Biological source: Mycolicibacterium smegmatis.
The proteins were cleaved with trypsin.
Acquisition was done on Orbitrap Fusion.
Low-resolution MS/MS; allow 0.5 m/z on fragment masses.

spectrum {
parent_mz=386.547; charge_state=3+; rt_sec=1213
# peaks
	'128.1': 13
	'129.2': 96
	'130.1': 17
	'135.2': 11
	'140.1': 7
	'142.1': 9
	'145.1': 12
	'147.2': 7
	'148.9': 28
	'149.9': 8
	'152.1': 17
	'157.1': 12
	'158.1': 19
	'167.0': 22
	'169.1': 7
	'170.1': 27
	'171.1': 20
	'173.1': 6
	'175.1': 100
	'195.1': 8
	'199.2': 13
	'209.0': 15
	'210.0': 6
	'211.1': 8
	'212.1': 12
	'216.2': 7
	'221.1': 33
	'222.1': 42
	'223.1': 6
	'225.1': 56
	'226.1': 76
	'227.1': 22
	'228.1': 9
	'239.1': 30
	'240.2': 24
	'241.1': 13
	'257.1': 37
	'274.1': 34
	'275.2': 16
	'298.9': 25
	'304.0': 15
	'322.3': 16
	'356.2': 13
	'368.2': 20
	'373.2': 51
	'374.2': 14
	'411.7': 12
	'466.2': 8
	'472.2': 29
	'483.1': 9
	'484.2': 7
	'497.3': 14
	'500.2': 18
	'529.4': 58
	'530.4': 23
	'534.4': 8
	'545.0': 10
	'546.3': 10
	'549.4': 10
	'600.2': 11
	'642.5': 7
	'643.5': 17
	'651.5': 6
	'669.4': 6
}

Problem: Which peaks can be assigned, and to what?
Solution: y1 +R at 175.1, y2 +V at 274.1, y3 +V at 373.2, y4 +V at 472.2, y5 +G at 529.4, b2 +QQ at 257.1, y1-H2O at 157.1, y1-NH3 at 158.1, y3-NH3 at 356.2, b2-H2O at 239.1, b3-H2O at 368.2, y3 M+1 at 374.2, y5 M+1 at 530.4

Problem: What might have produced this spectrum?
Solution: QQEDKGVVVR, almost certain, 99%

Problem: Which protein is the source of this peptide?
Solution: Coproheme decarboxylase (chdC, A0QW25), residues 45 to 54.

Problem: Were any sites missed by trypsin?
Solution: Missed cleavage count: 1; located after K5.

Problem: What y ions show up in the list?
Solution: y1, y2, y3, y4 and y5.